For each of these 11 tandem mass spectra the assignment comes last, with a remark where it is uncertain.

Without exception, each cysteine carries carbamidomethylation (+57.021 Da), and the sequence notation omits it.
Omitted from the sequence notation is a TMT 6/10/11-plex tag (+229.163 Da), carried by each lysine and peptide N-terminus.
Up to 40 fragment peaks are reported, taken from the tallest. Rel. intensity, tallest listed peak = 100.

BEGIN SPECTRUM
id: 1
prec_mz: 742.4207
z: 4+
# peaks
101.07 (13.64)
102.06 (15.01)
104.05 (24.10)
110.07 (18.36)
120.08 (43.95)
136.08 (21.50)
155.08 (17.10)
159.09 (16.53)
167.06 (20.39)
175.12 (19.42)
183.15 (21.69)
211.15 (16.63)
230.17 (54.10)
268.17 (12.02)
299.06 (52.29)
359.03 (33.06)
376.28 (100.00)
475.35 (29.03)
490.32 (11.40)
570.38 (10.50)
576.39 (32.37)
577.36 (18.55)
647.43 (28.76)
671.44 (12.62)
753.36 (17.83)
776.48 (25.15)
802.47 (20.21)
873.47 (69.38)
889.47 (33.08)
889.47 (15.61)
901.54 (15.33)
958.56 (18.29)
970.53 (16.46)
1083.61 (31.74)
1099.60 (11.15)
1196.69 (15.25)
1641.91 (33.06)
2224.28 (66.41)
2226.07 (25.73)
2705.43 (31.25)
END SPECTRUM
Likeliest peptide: QIVGDMPLLIP[+15.9949]GIGAQGGDIEATVK
ID confidence: possible
Close rivals: QIVGDM[+15.9949]PLLIPGIGAQGGDIEATVK, unlikely
Identified fragments (best match):
Q immonium	101.07
E immonium	102.06
M immonium	104.05
intact tag	230.17
y1	376.28
y2	475.35
b3	570.38
y3	576.39
y4	647.43
y5	776.48
b6	873.47
b7	970.53
b8	1083.61
b9	1196.69

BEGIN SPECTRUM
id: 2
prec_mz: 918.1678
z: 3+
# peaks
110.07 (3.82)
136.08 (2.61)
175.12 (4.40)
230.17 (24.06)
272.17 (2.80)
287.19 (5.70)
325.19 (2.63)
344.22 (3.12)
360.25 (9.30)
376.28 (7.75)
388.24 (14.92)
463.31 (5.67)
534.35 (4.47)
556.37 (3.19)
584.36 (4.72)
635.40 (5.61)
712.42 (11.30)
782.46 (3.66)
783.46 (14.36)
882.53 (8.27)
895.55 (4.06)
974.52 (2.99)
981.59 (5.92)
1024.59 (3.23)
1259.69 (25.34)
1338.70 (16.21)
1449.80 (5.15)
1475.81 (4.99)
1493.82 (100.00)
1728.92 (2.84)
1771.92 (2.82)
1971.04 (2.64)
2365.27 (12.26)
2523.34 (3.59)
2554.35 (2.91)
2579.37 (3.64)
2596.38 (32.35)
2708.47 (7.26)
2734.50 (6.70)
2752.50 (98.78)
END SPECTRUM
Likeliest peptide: GTPVQAVVYDPTRDELFTASK
ID confidence: confident
Identified fragments:
Y immonium	136.08
intact tag	230.17
b1	287.19
int. PVQ	325.19
a2	360.25
y1	376.28
b2	388.24
y2	463.31
y3	534.35
a4	556.37
b4	584.36
y4	635.40
b5	712.42
y5	782.46
b6	783.46
b7	882.53
y6	895.55
b8	981.59
y7	1024.59
b10	1259.69
y11-H2O	1475.81
y11	1493.82
b14	1728.92
y13	1771.92
b16	1971.04
y19	2365.27
precursor	2752.50

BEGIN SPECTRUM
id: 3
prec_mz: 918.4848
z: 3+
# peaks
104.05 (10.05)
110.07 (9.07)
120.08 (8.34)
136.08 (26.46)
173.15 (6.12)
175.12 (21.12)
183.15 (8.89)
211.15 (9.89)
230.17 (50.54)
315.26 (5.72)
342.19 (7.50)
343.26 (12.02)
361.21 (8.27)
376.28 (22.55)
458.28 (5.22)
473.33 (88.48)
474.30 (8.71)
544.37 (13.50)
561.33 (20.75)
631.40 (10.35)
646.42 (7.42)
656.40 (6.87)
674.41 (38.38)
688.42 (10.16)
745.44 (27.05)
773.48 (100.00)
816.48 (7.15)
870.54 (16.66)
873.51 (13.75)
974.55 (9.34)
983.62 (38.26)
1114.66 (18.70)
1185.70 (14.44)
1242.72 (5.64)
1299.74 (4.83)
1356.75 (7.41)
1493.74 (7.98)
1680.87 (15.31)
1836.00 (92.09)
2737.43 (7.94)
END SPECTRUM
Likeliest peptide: MLSIVPLMAGGGMYETGAGGSAPK
ID confidence: confident
Identified fragments:
M immonium	104.05
Y immonium	136.08
int. PL-CO	183.15
int. PL	211.15
intact tag	230.17
int. PLM	342.19
b1	361.21
y1	376.28
y2	473.33
b2	474.30
y3	544.37
b3	561.33
y4	631.40
a4	646.42
b4-H2O	656.40
b4	674.41
y5	688.42
y6	745.44
b5	773.48
y7	816.48
b6	870.54
y8	873.51
y9	974.55
b7	983.62
b8	1114.66
b9	1185.70
b10	1242.72
b11	1299.74
b12	1356.75
y14-H2O	1493.74

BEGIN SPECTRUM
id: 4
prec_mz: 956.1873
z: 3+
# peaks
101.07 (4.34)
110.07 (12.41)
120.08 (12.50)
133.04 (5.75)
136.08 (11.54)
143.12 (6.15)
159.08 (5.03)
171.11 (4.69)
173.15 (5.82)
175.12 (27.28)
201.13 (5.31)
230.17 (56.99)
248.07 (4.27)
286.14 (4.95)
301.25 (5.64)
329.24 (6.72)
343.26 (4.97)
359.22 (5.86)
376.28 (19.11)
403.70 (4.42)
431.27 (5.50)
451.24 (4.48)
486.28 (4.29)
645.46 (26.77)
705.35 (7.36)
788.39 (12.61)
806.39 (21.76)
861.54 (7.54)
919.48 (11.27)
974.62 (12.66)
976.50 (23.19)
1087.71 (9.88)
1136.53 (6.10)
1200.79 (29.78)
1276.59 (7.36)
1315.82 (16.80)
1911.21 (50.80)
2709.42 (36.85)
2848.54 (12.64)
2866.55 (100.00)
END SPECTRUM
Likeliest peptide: VSCETLGCSASAVDIIITDIKR
ID confidence: confident
Identified fragments:
C(cam) immonium	133.04
y1	175.12
intact tag	230.17
int. AVD	286.14
a1	301.25
b1	329.24
y5 2+	431.27
y3	645.46
b4	705.35
b5-H2O	788.39
b5	806.39
y5	861.54
b6	919.48
y6	974.62
b7	976.50
y7	1087.71
b8	1136.53
y8	1200.79
b10-H2O	1276.59
y9	1315.82
precursor	2866.55

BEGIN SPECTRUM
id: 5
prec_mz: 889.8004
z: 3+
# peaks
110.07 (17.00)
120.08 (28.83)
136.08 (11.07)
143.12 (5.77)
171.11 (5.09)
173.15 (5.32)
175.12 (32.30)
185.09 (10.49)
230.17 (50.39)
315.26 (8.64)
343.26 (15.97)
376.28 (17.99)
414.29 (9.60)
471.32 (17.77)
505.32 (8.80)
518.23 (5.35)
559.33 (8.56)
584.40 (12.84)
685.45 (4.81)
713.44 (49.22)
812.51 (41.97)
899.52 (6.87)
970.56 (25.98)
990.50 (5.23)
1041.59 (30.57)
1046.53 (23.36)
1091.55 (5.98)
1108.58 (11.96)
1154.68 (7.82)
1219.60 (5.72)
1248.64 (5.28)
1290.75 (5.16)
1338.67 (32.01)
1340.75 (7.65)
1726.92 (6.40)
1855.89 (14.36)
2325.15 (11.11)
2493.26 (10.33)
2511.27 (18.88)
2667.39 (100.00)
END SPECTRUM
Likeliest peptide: LAGIEVPSFADTETTFAELRDR
ID confidence: probable
Identified fragments:
F immonium	120.08
int. GI-CO	143.12
int. GI	171.11
y1	175.12
int. PS	185.09
intact tag	230.17
a1	315.26
b1	343.26
b2	414.29
b3	471.32
int. PSFAD	518.23
y4	559.33
b4	584.40
a5	685.45
b5	713.44
b6	812.51
y8-NH3	990.50
y9-NH3	1091.55
y9	1108.58
y10-H2O	1219.60
y11	1338.67
y16	1855.89
y21	2325.15
precursor	2667.39

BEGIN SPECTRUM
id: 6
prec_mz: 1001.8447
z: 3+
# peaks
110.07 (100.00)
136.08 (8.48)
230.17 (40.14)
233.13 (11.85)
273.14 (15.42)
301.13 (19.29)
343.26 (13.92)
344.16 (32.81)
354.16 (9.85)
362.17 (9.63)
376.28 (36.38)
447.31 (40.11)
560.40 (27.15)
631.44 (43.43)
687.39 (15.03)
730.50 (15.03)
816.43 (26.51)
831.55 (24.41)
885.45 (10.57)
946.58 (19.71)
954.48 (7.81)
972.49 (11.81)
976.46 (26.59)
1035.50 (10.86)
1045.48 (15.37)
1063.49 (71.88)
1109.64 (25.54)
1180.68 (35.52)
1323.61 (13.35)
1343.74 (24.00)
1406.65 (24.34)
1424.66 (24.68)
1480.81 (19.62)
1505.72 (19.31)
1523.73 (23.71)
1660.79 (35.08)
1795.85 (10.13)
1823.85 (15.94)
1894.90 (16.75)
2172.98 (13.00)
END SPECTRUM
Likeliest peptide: LTNEECSPYTVHYAYDTVALAK
ID confidence: confident
Identified fragments:
H immonium	110.07
Y immonium	136.08
intact tag	230.17
int. HY-CO	273.14
int. HY	301.13
b1	343.26
int. PYT-H2O	344.16
int. PYT	362.17
y1	376.28
y2	447.31
y3	560.40
y4	631.44
b4	687.39
y5	730.50
b5	816.43
y6	831.55
y7	946.58
b6	976.46
a7	1035.50
b7-H2O	1045.48
b7	1063.49
y8	1109.64
y9	1180.68
b9	1323.61
y10	1343.74
b10-H2O	1406.65
b10	1424.66
y11	1480.81
b11-H2O	1505.72
b11	1523.73
b12	1660.79
a13	1795.85
b13	1823.85
b14	1894.90
b16	2172.98

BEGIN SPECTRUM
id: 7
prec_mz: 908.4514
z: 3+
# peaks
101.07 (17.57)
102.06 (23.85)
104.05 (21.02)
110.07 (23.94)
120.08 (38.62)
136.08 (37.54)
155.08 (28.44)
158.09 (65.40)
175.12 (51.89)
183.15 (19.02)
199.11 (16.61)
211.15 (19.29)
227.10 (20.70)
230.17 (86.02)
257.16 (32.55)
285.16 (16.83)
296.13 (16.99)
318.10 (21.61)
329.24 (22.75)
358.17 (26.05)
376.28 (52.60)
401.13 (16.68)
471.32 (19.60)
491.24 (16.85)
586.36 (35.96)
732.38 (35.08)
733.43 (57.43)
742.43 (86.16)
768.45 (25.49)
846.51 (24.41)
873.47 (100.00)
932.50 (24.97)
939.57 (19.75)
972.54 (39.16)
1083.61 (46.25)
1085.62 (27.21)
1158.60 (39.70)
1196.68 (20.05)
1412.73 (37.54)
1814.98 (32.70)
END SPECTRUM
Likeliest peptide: VWAFLGDGETDEP[+15.9949]ESLGAIGMAGR
ID confidence: probable
Identified fragments:
E immonium	102.06
M immonium	104.05
F immonium	120.08
y1-NH3	158.09
y1	175.12
intact tag	230.17
b1	329.24
y5	491.24
b3	586.36
y8	732.38
b4	733.43
b5	846.51
y10	932.50

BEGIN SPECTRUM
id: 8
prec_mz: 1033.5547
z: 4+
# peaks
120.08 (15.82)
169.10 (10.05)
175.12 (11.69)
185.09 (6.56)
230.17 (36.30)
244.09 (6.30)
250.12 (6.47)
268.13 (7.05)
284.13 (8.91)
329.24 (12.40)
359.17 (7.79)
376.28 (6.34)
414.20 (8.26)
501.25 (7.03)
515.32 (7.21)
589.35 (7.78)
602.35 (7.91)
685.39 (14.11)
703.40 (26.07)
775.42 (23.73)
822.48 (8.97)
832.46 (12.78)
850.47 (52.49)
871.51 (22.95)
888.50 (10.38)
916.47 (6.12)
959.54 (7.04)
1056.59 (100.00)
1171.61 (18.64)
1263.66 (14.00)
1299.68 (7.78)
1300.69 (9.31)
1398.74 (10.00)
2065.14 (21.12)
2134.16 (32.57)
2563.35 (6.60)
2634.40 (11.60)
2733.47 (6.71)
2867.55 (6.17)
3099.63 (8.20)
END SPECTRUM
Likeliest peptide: VWSTFPSTQPSDTLKPFNAAVVQDPALGEIMVAR
ID confidence: possible
Close rivals: VWSTFPSTQPSDTLKPFNAAVVQDPAIGEIMVAR, possible
Identified fragments (best match):
F immonium	120.08
int. PA	169.10
y1	175.12
int. PS	185.09
intact tag	230.17
int. QD	244.09
int. DPA	284.13
b1	329.24
int. PFN	359.17
int. PSTQ	414.20
int. PFNAA	501.25
b2	515.32
y5	589.35
b3	602.35
b4-H2O	685.39
b4	703.40
y7	775.42
a5	822.48
b5-H2O	832.46
b5	850.47
int. PSDTLK	871.51
y8	888.50
y9	959.54
y10	1056.59
y11	1171.61
b9	1263.66
y12	1299.68
y13	1398.74
b15	2134.16
b19	2563.35
b20	2634.40
b21	2733.47

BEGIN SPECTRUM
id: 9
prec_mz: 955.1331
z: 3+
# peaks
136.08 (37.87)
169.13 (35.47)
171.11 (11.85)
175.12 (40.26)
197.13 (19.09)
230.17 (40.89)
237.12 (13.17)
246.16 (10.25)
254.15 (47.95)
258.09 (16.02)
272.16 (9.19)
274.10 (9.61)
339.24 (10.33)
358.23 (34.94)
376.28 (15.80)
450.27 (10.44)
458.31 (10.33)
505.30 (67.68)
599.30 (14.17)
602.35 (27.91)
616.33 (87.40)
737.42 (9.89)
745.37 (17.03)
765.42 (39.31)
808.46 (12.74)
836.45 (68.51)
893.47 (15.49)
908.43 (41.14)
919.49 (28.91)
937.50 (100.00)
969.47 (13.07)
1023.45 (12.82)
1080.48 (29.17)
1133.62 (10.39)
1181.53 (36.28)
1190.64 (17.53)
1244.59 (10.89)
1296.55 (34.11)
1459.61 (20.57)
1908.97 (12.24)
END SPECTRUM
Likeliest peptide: QFPYATPVGLTYDTGDYEPCLAR
ID confidence: confident
Identified fragments:
Y immonium	136.08
int. PV-CO	169.13
int. GL	171.11
y1	175.12
int. PV	197.13
intact tag	230.17
y2	246.16
int. PVG	254.15
int. PC	258.09
int. GLT	272.16
int. DTG	274.10
b1	358.23
b2	505.30
y5-NH3	599.30
b3	602.35
y5	616.33
a4	737.42
y6	745.37
b4	765.42
a5	808.46
b5	836.45
y7	908.43
b6-H2O	919.49
b6	937.50
y8	1023.45
y9	1080.48
b8	1133.62
y10	1181.53
b9	1190.64
y22-H2O 2+	1244.59
y11	1296.55
y12	1459.61

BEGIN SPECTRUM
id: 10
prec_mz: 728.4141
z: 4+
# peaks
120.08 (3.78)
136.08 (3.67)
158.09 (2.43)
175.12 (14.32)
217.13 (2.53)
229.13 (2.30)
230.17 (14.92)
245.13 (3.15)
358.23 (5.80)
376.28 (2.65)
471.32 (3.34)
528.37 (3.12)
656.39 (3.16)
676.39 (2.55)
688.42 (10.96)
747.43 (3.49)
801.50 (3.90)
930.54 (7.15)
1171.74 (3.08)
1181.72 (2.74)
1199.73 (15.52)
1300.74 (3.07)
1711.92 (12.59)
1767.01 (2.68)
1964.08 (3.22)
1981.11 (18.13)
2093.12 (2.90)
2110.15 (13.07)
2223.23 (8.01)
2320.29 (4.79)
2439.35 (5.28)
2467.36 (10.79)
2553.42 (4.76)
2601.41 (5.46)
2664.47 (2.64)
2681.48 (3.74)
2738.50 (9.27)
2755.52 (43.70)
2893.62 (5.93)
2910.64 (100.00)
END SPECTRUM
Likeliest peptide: QLANWKPNAERVDEIPFVVAR
ID confidence: confident
Identified fragments:
F immonium	120.08
y1-NH3	158.09
y1	175.12
int. PF-CO	217.13
y2-NH3	229.13
intact tag	230.17
int. PF	245.13
b1	358.23
b2	471.32
b4	656.39
y6	688.42
y7	801.50
y8	930.54
a6	1171.74
b6-H2O	1181.72
b6	1199.73
y11	1300.74
y15	1711.92
b11	1767.01
b13-NH3	1964.08
b13	1981.11
b14-NH3	2093.12
b14	2110.15
b15	2223.23
b16	2320.29
a17	2439.35
b17	2467.36
y20	2553.42
precursor	2910.64

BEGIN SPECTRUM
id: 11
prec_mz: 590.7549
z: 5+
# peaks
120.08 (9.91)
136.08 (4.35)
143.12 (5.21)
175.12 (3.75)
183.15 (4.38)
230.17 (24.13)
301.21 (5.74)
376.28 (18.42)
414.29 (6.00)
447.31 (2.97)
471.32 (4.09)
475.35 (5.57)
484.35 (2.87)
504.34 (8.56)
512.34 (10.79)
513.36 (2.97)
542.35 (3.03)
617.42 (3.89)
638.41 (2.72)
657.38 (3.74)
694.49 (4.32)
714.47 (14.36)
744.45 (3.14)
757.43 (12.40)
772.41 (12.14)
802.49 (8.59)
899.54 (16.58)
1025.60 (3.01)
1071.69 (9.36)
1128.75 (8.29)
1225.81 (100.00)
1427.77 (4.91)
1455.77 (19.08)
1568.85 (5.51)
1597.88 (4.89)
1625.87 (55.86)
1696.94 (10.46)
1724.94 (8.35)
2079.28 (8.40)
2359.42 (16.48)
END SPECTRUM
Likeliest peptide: ALGADDVIDRAELGVPGKPLQK
ID confidence: confident
Identified fragments:
intact tag	230.17
b1	301.21
y1	376.28
b2	414.29
b3	471.32
y2	504.34
int. PGK	512.34
b4	542.35
y3	617.42
b5	657.38
y4	714.47
b6	772.41
y6	1128.75
y7	1225.81
a12	1427.77
b12	1455.77
b13	1568.85
a14	1597.88
b14	1625.87
a15	1696.94
b15	1724.94
y15	2079.28

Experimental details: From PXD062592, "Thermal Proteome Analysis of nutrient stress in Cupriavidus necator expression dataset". Biological source: Cupriavidus necator H16. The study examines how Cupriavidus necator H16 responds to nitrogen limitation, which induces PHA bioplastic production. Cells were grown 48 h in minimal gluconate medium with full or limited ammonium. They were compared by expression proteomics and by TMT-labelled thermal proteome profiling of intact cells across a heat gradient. For digestion, trypsin was used. Instrument | Q Exactive. Processing: isotope clusters collapsed and converted to charge 1; other peaks left as measured.